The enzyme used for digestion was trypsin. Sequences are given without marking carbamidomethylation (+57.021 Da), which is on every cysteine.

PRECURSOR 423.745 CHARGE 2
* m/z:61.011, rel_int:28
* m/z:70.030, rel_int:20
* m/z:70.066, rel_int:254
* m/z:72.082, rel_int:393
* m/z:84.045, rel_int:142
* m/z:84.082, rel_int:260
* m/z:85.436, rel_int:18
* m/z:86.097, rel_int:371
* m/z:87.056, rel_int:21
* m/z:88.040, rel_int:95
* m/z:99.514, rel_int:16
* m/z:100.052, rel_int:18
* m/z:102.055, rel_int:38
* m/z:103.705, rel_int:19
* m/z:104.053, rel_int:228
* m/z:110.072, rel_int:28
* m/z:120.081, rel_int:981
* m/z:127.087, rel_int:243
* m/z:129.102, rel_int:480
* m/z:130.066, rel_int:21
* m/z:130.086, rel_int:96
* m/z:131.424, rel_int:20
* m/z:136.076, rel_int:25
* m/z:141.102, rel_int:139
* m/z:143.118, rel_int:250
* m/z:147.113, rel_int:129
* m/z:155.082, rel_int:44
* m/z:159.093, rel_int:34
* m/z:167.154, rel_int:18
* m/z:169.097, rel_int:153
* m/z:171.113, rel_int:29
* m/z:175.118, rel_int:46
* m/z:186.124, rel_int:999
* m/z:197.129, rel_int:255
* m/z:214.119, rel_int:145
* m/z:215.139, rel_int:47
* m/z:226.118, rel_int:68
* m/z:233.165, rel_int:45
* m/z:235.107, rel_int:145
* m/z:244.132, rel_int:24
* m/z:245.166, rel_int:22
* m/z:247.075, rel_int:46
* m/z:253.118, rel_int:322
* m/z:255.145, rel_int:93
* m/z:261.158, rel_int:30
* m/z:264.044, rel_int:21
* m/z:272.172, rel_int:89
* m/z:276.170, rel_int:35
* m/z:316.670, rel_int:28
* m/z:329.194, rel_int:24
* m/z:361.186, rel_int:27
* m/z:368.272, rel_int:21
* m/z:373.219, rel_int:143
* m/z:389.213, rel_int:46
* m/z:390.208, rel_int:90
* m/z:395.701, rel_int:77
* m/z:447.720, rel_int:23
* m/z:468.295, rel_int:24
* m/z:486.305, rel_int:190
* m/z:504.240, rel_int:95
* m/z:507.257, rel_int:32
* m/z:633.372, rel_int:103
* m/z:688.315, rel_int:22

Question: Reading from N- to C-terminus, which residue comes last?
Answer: R = arginine.

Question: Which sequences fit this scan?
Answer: NVFITPR (prob. 98%)

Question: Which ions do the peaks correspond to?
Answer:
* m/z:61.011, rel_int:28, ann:unknown
* m/z:70.030, rel_int:20, ann:unknown
* m/z:70.066, rel_int:254, ann:immonium P
* m/z:72.082, rel_int:393, ann:immonium V
* m/z:84.045, rel_int:142, ann:unknown
* m/z:84.082, rel_int:260, ann:unknown
* m/z:85.436, rel_int:18, ann:unknown
* m/z:86.097, rel_int:371, ann:immonium L/I
* m/z:87.056, rel_int:21, ann:a1
* m/z:88.040, rel_int:95, ann:unknown
* m/z:99.514, rel_int:16, ann:unknown
* m/z:100.052, rel_int:18, ann:unknown
* m/z:102.055, rel_int:38, ann:unknown
* m/z:103.705, rel_int:19, ann:unknown
* m/z:104.053, rel_int:228, ann:unknown
* m/z:110.072, rel_int:28, ann:unknown
* m/z:120.081, rel_int:981, ann:immonium F
* m/z:127.087, rel_int:243, ann:unknown
* m/z:129.102, rel_int:480, ann:unknown
* m/z:130.066, rel_int:21, ann:unknown
* m/z:130.086, rel_int:96, ann:unknown
* m/z:131.424, rel_int:20, ann:unknown
* m/z:136.076, rel_int:25, ann:unknown
* m/z:141.102, rel_int:139, ann:unknown
* m/z:143.118, rel_int:250, ann:unknown
* m/z:147.113, rel_int:129, ann:unknown
* m/z:155.082, rel_int:44, ann:unknown
* m/z:159.093, rel_int:34, ann:unknown
* m/z:167.154, rel_int:18, ann:unknown
* m/z:169.097, rel_int:153, ann:unknown
* m/z:171.113, rel_int:29, ann:unknown
* m/z:175.118, rel_int:46, ann:y1
* m/z:186.124, rel_int:999, ann:a2
* m/z:197.129, rel_int:255, ann:int(IT-H2O)
* m/z:214.119, rel_int:145, ann:b2
* m/z:215.139, rel_int:47, ann:int(IT)
* m/z:226.118, rel_int:68, ann:unknown
* m/z:233.165, rel_int:45, ann:int(FI-CO)
* m/z:235.107, rel_int:145, ann:unknown
* m/z:244.132, rel_int:24, ann:unknown
* m/z:245.166, rel_int:22, ann:unknown
* m/z:247.075, rel_int:46, ann:unknown
* m/z:253.118, rel_int:322, ann:unknown
* m/z:255.145, rel_int:93, ann:y2-NH3
* m/z:261.158, rel_int:30, ann:int(FI)
* m/z:264.044, rel_int:21, ann:unknown
* m/z:272.172, rel_int:89, ann:y2
* m/z:276.170, rel_int:35, ann:unknown
* m/z:316.670, rel_int:28, ann:unknown
* m/z:329.194, rel_int:24, ann:unknown
* m/z:361.186, rel_int:27, ann:b3
* m/z:368.272, rel_int:21, ann:unknown
* m/z:373.219, rel_int:143, ann:y3
* m/z:389.213, rel_int:46, ann:unknown
* m/z:390.208, rel_int:90, ann:unknown
* m/z:395.701, rel_int:77, ann:unknown
* m/z:447.720, rel_int:23, ann:unknown
* m/z:468.295, rel_int:24, ann:y4-H2O
* m/z:486.305, rel_int:190, ann:y4
* m/z:504.240, rel_int:95, ann:unknown
* m/z:507.257, rel_int:32, ann:unknown
* m/z:633.372, rel_int:103, ann:y5
* m/z:688.315, rel_int:22, ann:unknown

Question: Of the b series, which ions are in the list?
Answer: b2 and b3.

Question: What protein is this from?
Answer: Chorismate synthase (aroC, P56122, Helicobacter pylori), residues 51 to 57.

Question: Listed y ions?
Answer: y1, y2, y3, y4 and y5.

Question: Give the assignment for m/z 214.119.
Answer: m/z 214.119 is b2: the first 2 residues (NV), charge 1+.